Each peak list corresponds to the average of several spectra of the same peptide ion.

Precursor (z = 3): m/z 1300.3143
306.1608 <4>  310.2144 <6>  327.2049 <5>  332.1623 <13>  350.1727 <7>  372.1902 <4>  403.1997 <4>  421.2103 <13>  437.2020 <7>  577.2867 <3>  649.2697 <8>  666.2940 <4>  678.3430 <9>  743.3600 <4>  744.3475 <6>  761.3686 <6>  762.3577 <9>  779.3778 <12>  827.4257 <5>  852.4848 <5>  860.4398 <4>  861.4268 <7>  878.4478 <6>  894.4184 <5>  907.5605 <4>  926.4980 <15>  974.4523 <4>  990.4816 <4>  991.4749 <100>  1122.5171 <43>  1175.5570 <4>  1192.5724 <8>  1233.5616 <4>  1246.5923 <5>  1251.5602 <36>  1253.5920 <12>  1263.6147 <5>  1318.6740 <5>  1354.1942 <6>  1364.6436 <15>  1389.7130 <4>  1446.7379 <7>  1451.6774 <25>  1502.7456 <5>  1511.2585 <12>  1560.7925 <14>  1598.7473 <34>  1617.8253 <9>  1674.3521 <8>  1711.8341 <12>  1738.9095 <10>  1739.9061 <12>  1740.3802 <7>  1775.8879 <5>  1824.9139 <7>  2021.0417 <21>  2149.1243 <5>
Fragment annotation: 306.16 y2, 437.20 y3, 678.34 y5, 894.42 y7, 991.47 y8, 1122.52 y9, 1251.56 y10, 1364.64 y11, 1451.68 y12, 1598.75 y13, 1711.83 y14, 1824.91 y15, 2021.04 y17, 2149.12 y18, 1318.67 y22(2+), 1354.19 y23(2+), 1389.71 y24(2+), 1446.74 y25(2+), 1511.26 y26(2+), 1560.79 y27(2+), 1674.35 y29(2+), 350.17 b3, 421.21 b4, 666.29 b6, 779.38 b7, 878.45 b8, 1192.57 b11, 1263.61 b12, 974.45 y8-NH3, 1502.75 y26-NH3(2+), 332.16 b3-H2O, 403.20 b4-H2O, 649.27 b6-NH3, 761.37 b7-H2O, 762.36 b7-NH3, 860.44 b8-H2O, 861.43 b8-NH3, 1246.59 b12-NH3, 310.21 internal PVL, 327.20 internal NLV, 372.19 internal QDK
Proposed peptide: TTFAMNLVENAAMLQDKPVLIFSLEMPSEQIMMR
Reliability: 0.99
PTMs: none
Molecular formula: C171H280N42O51S5
Cleavages seen: 24 of 33
Taxon: Escherichia coli

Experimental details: The sample was sourced from Escherichia coli. The experiment used HCD for fragmentation.